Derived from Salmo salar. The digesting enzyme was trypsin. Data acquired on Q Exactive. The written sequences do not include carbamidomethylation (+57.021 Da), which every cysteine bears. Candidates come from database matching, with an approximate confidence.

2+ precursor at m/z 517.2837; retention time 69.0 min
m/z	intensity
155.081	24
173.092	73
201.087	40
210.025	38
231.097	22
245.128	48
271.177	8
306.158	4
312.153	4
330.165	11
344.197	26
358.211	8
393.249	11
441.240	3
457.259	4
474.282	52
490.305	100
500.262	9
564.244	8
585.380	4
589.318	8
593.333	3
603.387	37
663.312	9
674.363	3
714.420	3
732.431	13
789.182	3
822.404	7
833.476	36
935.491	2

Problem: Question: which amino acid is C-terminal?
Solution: K, lysine.

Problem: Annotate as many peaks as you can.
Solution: 393.25 (y3) | 490.31 (y4) | 603.39 (y5) | 732.43 (y6) | 833.48 (y7) | 201.09 (b2) | 714.42 (y6-H2O) | 173.09 (a2) | 231.10 (int ET) | 245.13 (int PF) | 344.20 (int PFV) | 358.21 (int LPF)

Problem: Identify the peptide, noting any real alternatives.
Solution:
#1 AETELPFVK, probability 99%

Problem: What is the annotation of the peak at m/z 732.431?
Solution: m/z 732.431 is identified as y6, representing the last 6 residues (ELPFVK), charge 1+.

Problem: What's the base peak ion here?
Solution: You are looking at y4 at m/z 490.305, which corresponds to the last 4 residues (PFVK), charge 1+.

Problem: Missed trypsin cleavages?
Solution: No missed cleavages.